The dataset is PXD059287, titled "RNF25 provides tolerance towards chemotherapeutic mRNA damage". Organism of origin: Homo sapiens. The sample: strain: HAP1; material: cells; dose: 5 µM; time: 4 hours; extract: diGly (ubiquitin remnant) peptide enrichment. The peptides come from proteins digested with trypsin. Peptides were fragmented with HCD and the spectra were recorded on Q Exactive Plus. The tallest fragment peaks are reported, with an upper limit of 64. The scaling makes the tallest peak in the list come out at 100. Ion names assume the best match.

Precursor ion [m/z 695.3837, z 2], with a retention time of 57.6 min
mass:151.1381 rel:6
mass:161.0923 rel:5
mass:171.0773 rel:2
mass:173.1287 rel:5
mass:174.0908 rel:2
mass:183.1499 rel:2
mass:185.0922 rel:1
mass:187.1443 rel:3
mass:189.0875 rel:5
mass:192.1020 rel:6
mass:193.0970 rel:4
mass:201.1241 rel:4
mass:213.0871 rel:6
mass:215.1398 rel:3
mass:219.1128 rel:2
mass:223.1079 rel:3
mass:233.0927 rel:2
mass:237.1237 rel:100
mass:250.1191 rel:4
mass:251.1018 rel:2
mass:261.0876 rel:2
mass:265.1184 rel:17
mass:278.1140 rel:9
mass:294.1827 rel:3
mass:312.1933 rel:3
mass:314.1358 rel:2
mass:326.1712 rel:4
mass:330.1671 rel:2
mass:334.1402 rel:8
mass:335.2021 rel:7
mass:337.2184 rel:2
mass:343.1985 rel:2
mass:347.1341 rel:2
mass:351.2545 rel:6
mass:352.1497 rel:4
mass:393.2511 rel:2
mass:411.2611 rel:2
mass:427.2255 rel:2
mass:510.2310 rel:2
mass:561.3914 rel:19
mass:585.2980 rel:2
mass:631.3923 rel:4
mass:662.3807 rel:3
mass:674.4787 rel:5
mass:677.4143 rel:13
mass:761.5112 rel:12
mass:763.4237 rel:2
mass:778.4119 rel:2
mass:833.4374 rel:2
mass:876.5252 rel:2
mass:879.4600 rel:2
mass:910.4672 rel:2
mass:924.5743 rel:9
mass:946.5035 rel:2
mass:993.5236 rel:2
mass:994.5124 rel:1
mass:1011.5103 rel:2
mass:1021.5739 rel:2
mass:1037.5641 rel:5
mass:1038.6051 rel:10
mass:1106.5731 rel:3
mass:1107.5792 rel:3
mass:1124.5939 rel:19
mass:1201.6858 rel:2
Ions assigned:
151.1381: y1 +K(+4)
351.2545: y3 +TV
561.3914: y5 +PI
674.4787: y6 +L
761.5112: y7 +S
924.5743: y8 +Y
1038.6051: y9 +N
1201.6858: y10 +Y
189.0875: b2 +ST
352.1497: b3 +Y
1021.5739: y9-NH3
171.0773: b2-H2O
334.1402: b3-H2O
161.0923: a2
294.1827: int. PIT-H2O
312.1933: int. PIT
411.2611: int. SLPI
Top hit: STYNYSLPITVK(+4)
Assignment confidence: 99%
Mass error: +2.8 ppm
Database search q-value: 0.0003
Source protein: General transcription factor 3C polypeptide 5 (GTF3C5, Q9Y5Q8)
Protein positions: 343-354
Taxon: Homo sapiens
Precursor neutral mass: 1388.753 Da
Residues whose order the peaks leave open: S1-T2, P8-I9, T10-V11